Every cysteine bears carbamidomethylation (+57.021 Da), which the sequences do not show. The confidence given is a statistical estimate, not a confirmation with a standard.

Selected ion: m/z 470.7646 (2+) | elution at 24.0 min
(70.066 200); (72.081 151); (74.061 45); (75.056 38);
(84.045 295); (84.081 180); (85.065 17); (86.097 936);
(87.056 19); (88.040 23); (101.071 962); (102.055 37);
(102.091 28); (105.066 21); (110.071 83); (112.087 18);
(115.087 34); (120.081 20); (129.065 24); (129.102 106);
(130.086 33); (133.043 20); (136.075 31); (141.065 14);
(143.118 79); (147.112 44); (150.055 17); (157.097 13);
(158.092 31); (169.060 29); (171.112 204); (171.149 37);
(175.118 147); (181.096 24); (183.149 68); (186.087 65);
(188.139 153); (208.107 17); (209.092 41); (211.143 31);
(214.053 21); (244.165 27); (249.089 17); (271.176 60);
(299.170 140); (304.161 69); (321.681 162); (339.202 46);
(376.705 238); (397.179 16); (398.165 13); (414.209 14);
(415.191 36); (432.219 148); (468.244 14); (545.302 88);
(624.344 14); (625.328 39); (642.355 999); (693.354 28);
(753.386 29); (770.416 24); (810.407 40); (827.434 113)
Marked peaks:
- y_5, 642.355
- Q immonium, 101.071
- L/I immonium, 86.097
- E-H2O immonium, 84.045
- y_6-H2O^2, 376.705
- b_2, 171.112
- P immonium, 70.066
- y_5^2, 321.681
- y_3, 432.219
- y_1, 175.118
- b_3, 299.170
- y_7, 827.434
- y_4, 545.302
- a_2, 143.118
- y_2, 304.161
- internal PI-CO, 183.149
- internal GQ, 186.087
- a_3, 271.176
- internal QPI, 339.202
- y_7-NH3, 810.407
- y_5-NH3, 625.328
- E immonium, 102.055
- y_3-NH3, 415.191
- y_1-NH3, 158.092
- internal PI, 211.143
- y_6-NH3, 753.386
- y_6, 770.416
- R-NH3 immonium, 112.087
- y_5-H2O, 624.344
- y_3-H2O, 414.209
- internal PIQE, 468.244
Match: LGQPIQER (0.99)
Modifications: none
Formula: C40H69N13O13
Share of listed intensity explained: 79%
Backbone bonds with an ion: 7 of 7
Organism: Sparus aurata
Neutral mass: 939.515 Da

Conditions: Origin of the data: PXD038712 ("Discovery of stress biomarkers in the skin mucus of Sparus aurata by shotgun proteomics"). Sample organism: Sparus aurata. Recorded for this sample: material: skin mucus; treatment: hypoxia. The digesting enzyme was trypsin. Acquisition was done on Q Exactive.